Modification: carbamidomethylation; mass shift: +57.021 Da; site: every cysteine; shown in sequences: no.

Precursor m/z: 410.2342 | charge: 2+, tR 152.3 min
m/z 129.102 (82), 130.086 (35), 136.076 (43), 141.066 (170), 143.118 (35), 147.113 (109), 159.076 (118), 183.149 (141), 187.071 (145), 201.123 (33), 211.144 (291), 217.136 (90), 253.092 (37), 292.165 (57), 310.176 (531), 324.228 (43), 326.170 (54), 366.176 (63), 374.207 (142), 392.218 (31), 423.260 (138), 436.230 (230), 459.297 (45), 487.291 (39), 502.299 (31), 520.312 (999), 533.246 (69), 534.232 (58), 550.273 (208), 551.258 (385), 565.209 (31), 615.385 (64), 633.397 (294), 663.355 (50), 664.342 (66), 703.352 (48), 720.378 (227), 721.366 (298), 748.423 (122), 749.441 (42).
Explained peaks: 147.113 y1 +K, 310.176 y2 +Y, 423.260 y3 +L, 520.312 y4 +P, 633.397 y5 +L, 748.423 y6 +D, 187.071 b2 +AD, 129.102 y1-18, 130.086 y1-17, 292.165 y2-18, 502.299 y4-18, 159.076 a2, 183.149 internal LP-28, 211.144 internal LP, 324.228 internal LPL, 326.170 internal DLP, 374.207 internal PLY, 487.291 internal LPLY, 136.076 imm(Y)
Putative IDs:
* ADLPLYK, firm
Elemental formula: C39H62N8O11 | Monoisotopic mass: 818.4538 Da | Precursor error: +0.1 ppm | Cleavages seen: 6 of 6 | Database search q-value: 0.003 | Protein: Enolase (eno, A0A2X0U5Q7) | Residues: 147-153

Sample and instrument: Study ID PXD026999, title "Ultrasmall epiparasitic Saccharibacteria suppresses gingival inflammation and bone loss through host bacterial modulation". Source organism: Schaalia odontolytica. Conditions of this sample: material: cell wall; medium: brain heart infusion (BHI) broth; time: 24 h growth; extract: mutanolysin-released cell wall proteins. Digestion enzyme: trypsin. MS instrument: Orbitrap Fusion.